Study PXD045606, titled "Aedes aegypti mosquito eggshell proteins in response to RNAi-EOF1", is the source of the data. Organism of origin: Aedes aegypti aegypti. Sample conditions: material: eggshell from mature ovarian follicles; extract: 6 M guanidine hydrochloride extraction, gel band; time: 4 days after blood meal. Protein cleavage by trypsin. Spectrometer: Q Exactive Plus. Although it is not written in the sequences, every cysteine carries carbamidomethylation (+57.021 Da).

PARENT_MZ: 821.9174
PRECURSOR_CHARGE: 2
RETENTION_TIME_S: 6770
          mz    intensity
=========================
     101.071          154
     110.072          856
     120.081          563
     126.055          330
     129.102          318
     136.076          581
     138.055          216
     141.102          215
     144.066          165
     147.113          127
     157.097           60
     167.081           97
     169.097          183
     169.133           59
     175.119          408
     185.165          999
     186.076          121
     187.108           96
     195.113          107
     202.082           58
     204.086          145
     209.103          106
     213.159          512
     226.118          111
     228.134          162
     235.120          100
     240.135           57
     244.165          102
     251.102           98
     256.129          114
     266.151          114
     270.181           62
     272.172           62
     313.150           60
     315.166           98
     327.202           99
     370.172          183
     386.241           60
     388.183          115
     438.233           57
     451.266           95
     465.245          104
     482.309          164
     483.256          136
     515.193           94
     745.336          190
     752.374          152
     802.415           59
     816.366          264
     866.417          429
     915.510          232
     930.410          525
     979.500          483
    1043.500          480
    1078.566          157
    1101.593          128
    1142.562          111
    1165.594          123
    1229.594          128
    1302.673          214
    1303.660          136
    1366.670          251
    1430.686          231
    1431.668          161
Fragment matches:
175.119: y1
451.266: y3
745.336: y5
816.366: y6
930.410: y7
1043.500: y8
1142.562: y9
1229.594: y10
1430.686: y13
213.159: b2
270.181: b3
327.202: b4
752.374: y6-CH4SO
866.417: y7-CH4SO
979.500: y8-CH4SO
1078.566: y9-CH4SO
1165.594: y10-CH4SO
1366.670: y13-CH4SO
483.256: b6-H2O
185.165: a2
202.082: internal-GGS
228.134: internal-LGG
315.166: internal-LGGS
136.076: immonium Y
Leading candidate: VLGGSSVLNAM[Oxidation]M[Oxidation]YIR
Match probability: 0.99
Modified residues: oxidation on M11 and oxidation on M12; Formula: C70H119N19O22S2; Precursor error: -1.0 ppm; Explained intensity: 51%; Backbone bonds with an ion: 11 of 14; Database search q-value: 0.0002; Measured neutral mass: 1641.820 Da; Residues the ladder does not order: V1-L2, Y13-I14